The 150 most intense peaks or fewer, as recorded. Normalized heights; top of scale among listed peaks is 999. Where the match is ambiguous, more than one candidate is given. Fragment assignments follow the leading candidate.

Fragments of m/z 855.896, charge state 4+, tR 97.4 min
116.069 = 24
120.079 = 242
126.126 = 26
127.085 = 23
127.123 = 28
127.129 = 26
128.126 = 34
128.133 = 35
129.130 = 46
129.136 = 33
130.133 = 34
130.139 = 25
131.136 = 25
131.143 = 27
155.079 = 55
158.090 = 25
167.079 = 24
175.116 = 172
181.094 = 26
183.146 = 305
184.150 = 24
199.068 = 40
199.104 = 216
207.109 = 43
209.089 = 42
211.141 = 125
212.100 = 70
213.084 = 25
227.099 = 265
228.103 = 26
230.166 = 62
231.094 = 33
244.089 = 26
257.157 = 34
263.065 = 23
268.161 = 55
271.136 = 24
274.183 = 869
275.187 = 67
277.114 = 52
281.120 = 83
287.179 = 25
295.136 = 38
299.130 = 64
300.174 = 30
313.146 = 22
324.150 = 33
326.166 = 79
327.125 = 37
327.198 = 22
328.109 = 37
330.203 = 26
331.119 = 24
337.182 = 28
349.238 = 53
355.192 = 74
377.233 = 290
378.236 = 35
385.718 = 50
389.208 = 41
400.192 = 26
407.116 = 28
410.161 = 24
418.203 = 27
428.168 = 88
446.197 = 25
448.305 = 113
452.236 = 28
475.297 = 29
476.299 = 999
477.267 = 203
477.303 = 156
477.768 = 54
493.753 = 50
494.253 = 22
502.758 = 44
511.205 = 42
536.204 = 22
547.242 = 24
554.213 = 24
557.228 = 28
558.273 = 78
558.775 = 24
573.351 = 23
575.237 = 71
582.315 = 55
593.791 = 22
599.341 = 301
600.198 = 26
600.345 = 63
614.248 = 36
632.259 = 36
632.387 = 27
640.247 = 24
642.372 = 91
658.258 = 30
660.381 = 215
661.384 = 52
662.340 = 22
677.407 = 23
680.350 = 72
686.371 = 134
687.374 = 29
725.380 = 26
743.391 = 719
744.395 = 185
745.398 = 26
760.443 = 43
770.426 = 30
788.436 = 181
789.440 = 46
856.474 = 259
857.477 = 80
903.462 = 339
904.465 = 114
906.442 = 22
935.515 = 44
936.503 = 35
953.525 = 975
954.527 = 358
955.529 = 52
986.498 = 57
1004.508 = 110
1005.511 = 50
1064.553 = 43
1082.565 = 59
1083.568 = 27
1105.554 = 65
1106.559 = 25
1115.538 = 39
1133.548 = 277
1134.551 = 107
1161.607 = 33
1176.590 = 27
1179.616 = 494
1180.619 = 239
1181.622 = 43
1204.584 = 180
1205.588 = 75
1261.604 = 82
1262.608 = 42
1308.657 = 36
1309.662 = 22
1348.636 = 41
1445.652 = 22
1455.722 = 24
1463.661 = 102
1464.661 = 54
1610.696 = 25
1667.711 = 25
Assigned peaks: 120.08 [imm(F)]; 126.13 [reporter ion]; 127.09 [int GP-CO]; 127.12 [reporter ion]; 127.13 [reporter ion]; 128.13 [reporter ion]; 128.13 [reporter ion]; 129.13 [reporter ion]; 129.14 [reporter ion]; 130.13 [reporter ion]; 130.14 [reporter ion]; 131.14 [reporter ion]; 131.14 [reporter ion]; 155.08 [int GP]; 158.09 [y1-NH3]; 175.12 [y1]; 183.15 [int PL-CO]; 184.15 [int PL-CO isotope]; 199.10 [int EP-CO]; 209.09 [int EP-H2O]; 211.14 [int PL]; 212.10 [int GPG]; 213.08 [int TE-H2O]; 227.10 [int EP]; 228.10 [int EP isotope]; 230.17 [cleaved tag]; 231.09 [int TE]; 244.09 [int QD]; 257.16 [y2-NH3]; 263.07 [int DM[+15.9949]]; 268.16 [int PLG]; 274.18 [y2]; 275.19 [y2 isotope]; 277.11 [int FE]; 295.14 [int PSQ-H2O]; 299.13 [int PGGS]; 300.17 [y5 2+]; 313.15 [int PSQ]; 324.15 [int PEP]; 326.17 [int PLD]; 331.12 [int SQD]; 349.24 [a1]; 355.19 [int PLGS]; 377.23 [b1]; 378.24 [b1 isotope]; 389.21 [y3]; 407.12 [int GSDM[+15.9949]]; 428.17 [int PSQD]; 446.20 [int PGGSF]; 448.31 [a2]; 476.30 [b2]; 477.27 [y9 2+]; 477.30 [b2 isotope]; 477.77 [y9 2+ isotope]; 494.25 [int PEPLG]; 573.35 [b3]; 575.24 [int PGGSFE]; 582.32 [y5-NH3]; 599.34 [y5]; 600.35 [y5 isotope]; 632.39 [a4]; 642.37 [b4-H2O]; 658.26 [int PSQDTE]; 660.38 [b4]; 661.38 [b4 isotope]; 686.37 [y6]; 687.37 [y6 isotope]; 725.38 [y7-H2O]; 743.39 [y7]; 744.40 [y7 isotope]; 745.40 [y7 2nd isotope]; 760.44 [a5]; 770.43 [b5-H2O]; 788.44 [b5]; 789.44 [b5 isotope]; 903.46 [b6]; 904.47 [b6 isotope]; 935.52 [y9-H2O]; 936.50 [y9-NH3]; 953.53 [y9]; 954.53 [y9 isotope]; 955.53 [y9 2nd isotope]; 986.50 [b7-H2O]; 1004.51 [b7]; 1005.51 [b7 isotope]; 1064.55 [y10-H2O]; 1082.57 [y10]; 1083.57 [y10 isotope]; 1105.55 [a8]; 1106.56 [a8 isotope]; 1115.54 [b8-H2O]; 1133.55 [b8]; 1134.55 [b8 isotope]; 1161.61 [y11-H2O]; 1176.59 [a9]; 1179.62 [y11]; 1180.62 [y11 isotope]; 1181.62 [y11 2nd isotope]; 1204.58 [b9]; 1205.59 [b9 isotope]; 1261.60 [b10]; 1262.61 [b10 isotope]; 1308.66 [y12]; 1309.66 [y12 isotope]; 1348.64 [b11]; 1445.65 [b12-H2O]; 1455.72 [y13]; 1463.66 [b12]; 1464.66 [b12 isotope]; 1610.70 [b13]; 1667.71 [b14]
Assignment: [+229.1629]-FVPSQDTEAGSDM[+15.9949]GPGGSFEPEPLGSPLDVR (confidence 99%)
PTMs: a TMT 6/10/11-plex tag on the N-terminus and oxidation on M13 | Formula: C145[13C]4H227N36[15N]O53S | Monoisotopic mass: 3419.6030 Da | Bond coverage: 25 of 30 | From protein: Kelch repeat and BTB domain-containing protein 11 (Kbtbd11, Q8BNW9) | Position in protein: 581-611 | Protein's organism: Mus musculus | Order taken from the database: P15-S18, P23-L24, P27-L28

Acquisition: Organism of origin: Mus musculus. Sample details: run type: fraction series; material: striatum; mixed conditions: vehicle + L-dopa and sitagliptin + L-dopa; fraction: fraction 09. Peptides were generated by digestion with trypsin. How were the spectra acquired? On Orbitrap Exploris 240, using HCD.